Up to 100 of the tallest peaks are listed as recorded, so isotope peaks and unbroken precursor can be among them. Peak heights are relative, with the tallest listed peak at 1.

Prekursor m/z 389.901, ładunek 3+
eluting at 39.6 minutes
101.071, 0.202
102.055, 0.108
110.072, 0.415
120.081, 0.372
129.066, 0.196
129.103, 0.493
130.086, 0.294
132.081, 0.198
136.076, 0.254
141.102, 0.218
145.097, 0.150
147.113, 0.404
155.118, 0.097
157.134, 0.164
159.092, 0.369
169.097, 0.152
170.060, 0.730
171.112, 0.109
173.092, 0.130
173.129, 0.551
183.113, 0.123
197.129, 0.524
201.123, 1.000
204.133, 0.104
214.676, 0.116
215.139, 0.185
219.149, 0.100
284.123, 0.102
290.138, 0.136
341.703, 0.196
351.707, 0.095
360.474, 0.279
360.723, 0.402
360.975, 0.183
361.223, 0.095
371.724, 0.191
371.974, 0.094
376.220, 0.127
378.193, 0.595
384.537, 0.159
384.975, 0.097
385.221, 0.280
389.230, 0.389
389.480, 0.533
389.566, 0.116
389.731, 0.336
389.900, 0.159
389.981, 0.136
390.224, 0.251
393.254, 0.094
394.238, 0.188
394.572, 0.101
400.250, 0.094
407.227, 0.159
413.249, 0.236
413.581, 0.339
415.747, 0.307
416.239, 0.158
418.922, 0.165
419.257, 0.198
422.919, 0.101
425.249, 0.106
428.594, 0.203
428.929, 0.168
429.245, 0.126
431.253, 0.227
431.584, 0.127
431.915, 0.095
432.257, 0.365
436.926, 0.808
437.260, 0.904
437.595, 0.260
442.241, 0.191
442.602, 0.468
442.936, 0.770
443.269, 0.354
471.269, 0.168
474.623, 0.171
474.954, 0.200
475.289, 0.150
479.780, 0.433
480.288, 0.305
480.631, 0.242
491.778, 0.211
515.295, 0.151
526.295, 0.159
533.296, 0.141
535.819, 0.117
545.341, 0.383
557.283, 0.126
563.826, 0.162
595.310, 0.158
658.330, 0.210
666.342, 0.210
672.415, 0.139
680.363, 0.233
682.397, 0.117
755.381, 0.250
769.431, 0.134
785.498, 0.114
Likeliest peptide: PADVIQARGLK - very likely
Calculated monoisotopic mass: 1166.6772 Da
Matched intensity: 10%
Bond coverage: 6 of 10
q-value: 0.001
Source protein: DnaJ homolog subfamily C member 16 (Dnajc16, Q80TN4)
Residues: 334-344
Protein's organism: Mus musculus
Neutral mass: 1166.681 Da
Labelled peaks: immonium Q (101.07), y1-H2O (129.10), y1-NH3 (130.09), a2 (141.10), y1 (147.11), b2 (169.10), b3 (284.12), parent+++ (389.90), y7++ (393.25), y10++ (535.82), y6 (672.42), y7 (785.50)

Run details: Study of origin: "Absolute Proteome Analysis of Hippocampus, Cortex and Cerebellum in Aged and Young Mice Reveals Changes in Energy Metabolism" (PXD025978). Sample origin: Mus musculus. Sample conditions: strain: C57BL/10J; extract: SDS lysate, MED FASP LysC and trypsin digest. Peptides were produced with trypsin as the protease. Acquisition details: instrument Q Exactive HF, fragmentation HCD.